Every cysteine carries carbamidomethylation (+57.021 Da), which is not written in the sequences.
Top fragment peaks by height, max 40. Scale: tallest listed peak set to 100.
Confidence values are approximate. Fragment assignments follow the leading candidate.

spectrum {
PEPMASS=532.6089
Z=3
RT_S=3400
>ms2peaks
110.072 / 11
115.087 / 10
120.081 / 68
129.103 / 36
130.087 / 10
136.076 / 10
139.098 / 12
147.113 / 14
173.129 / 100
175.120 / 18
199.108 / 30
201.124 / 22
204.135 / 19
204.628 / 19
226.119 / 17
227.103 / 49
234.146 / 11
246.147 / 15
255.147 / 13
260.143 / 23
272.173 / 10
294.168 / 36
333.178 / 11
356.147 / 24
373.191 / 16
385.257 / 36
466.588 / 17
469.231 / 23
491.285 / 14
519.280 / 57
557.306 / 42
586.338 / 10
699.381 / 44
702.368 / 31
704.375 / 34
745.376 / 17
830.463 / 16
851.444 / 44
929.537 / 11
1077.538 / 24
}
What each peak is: [(120.081, "immonium F"), (519.280, "b4"), (227.103, "int(PE)"), (851.444, "y7"), (557.306, "y5"), (385.257, "y3"), (294.168, "b2"), (704.375, "y6"), (199.108, "int(PE-CO)"), (1077.538, "y9"), (260.143, "b4++"), (175.120, "y1"), (226.119, "int(PQ)"), (745.376, "b6"), (373.191, "b6++"), (491.285, "a4"), (255.147, "y2-NH3"), (110.072, "immonium H"), (272.173, "y2")]
Leading candidate: RHPQPEFFGDLPR, very high, 99%
Theoretical neutral mass: 1594.8005 Da
Precursor mass error: +2.8 ppm
Bonds covered: 8 of 12
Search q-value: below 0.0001
Source protein: PML-RARA-regulated adapter molecule 1 (PRAM1, Q96QH2)
Residues: 368-380
Observed mass: 1594.805 Da
Residues the ladder does not order: R1-H2, P3-Q4, P5-E6, G9-D10

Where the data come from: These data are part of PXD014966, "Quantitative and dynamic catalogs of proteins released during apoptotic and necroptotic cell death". The origin of the sample is Homo sapiens. Recorded for this sample: time: 7 h; method: label-free. enzyme=trypsin. The fragments were produced by HCD.